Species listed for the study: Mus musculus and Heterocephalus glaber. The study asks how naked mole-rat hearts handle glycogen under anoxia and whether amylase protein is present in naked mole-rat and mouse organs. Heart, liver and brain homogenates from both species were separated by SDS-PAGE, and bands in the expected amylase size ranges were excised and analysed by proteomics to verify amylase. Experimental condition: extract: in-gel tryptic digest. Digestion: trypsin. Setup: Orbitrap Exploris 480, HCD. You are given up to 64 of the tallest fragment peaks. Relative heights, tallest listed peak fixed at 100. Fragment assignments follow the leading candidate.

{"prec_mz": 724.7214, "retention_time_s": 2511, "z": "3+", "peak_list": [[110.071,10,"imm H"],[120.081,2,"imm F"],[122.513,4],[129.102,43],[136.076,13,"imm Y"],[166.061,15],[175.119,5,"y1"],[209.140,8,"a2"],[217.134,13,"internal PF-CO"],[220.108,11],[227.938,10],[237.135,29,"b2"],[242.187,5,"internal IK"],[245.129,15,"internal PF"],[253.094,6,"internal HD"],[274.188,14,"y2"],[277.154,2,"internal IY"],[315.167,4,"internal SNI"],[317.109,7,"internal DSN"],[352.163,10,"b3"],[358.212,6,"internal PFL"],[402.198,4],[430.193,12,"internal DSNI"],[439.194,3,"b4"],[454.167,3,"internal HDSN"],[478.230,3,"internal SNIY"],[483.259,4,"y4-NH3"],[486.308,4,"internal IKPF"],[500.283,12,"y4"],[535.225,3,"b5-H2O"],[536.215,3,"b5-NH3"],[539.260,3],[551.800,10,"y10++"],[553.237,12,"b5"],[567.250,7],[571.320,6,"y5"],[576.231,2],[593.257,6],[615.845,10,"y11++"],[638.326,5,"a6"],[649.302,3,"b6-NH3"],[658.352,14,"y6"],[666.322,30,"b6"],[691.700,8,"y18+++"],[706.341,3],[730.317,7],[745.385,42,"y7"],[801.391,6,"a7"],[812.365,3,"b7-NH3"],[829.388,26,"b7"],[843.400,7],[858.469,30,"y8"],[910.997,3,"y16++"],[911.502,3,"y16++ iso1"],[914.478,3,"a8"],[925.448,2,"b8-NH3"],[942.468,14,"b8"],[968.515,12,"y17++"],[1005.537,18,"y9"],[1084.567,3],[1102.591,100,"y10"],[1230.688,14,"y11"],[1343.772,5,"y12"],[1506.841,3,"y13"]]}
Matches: {"VHDSNIYIKPFLSSAPEVR": 0.99}
Mods: none; Calculated mass: 2171.1375 Da; Precursor mass error: +2.2 ppm; Backbone bonds with an ion: 17 of 18; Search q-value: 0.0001